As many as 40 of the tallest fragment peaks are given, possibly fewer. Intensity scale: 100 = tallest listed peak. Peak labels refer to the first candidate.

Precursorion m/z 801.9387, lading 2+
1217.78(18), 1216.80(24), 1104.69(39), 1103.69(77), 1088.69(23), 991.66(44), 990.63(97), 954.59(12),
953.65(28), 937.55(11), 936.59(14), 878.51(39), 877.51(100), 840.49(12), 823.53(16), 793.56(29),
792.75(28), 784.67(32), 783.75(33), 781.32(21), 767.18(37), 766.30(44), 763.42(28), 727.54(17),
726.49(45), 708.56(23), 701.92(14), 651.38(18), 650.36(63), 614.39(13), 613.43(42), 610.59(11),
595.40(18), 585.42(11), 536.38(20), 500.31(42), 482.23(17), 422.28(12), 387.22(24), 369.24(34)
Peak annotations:
y4	422.28
y5	536.38
y6	650.36
y7	763.42
y8	877.51
y9	990.63
y10	1103.69
y11	1216.80
y12^2	701.92
b3	387.22
b4	500.31
b5	613.43
b6	726.49
b7	840.49
b8	953.65
b3-H2O	369.24
b4-H2O	482.23
b5-H2O	595.40
b6-H2O	708.56
b7-NH3	823.53
b8-NH3	936.59
a5	585.42
b5 M+1	614.39
y6 M+1	651.38
b6 M+1	727.54
y8 M+1	878.51
b8 M+1	954.59
y9 M+1	991.66
y10 M+1	1104.69
y11 M+1	1217.78
Proposed sequence: LSE[Carbamidomethyl]IILNINNSTSK
Posterior probability: 0.80
Competing matches: [Carbamidomethyl]-LSEIILNINNSTSK 0.05
From protein: SWI/SNF chromatin-remodeling complex subunit SWI1 (SWI1, P09547); Protein positions: 1207-1220; Protein's organism: Saccharomyces cerevisiae; Observed mass: 1601.863 Da

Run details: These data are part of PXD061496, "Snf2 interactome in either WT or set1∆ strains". Source species: Saccharomyces cerevisiae. Experimental condition: material: Snf2-GFP affinity purification; extract: GFP nanobody pull-down, in-gel trypsin digest. The peptides come from proteins digested with trypsin. The instrument was Orbitrap Fusion. Low-resolution MS/MS; allow 0.5 m/z on fragment masses.